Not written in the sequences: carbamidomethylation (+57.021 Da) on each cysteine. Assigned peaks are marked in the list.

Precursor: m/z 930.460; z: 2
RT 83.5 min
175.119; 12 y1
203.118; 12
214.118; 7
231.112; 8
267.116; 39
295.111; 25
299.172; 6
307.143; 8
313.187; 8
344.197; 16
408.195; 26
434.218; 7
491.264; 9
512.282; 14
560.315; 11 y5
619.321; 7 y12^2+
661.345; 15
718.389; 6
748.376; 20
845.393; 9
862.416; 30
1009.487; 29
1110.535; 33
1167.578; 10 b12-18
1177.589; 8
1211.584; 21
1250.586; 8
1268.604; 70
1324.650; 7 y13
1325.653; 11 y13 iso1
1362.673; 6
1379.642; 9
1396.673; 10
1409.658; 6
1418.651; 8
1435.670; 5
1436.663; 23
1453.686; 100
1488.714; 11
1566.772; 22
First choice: TGTLYSASGYIADLGTNR - low
Precursor neutral mass: 1858.905 Da

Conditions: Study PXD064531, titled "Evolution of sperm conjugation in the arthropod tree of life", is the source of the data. Sample conditions: organism: Cuerna striata; material: spermatostyles (pooled from several males); extract: SDS-PAGE gel slice, in-gel tryptic digest; fraction: gel slice 3. The protease here was trypsin. The experiment used Orbitrap Fusion Lumos as its mass spectrometer.